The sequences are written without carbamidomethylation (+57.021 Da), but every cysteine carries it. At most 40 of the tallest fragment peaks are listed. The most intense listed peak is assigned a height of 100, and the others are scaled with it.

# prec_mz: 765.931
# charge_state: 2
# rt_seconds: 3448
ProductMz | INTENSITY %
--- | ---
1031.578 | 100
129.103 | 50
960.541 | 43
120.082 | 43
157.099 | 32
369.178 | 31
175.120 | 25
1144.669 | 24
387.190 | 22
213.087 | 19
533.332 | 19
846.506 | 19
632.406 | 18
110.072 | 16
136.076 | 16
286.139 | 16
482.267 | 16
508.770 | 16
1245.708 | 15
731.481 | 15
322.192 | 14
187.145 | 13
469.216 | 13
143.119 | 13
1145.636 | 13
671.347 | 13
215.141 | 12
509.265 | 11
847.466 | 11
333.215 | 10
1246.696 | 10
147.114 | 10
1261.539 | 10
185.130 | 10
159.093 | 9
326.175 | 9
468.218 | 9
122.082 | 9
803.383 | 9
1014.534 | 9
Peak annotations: no ion series assigned
Possible sequences: no reliable match

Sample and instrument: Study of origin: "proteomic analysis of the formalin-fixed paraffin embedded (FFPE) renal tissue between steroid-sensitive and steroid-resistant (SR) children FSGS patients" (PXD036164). The sample analysed here came from Homo sapiens. enzyme=trypsin. Instrument: Q Exactive HF; fragmentation: HCD.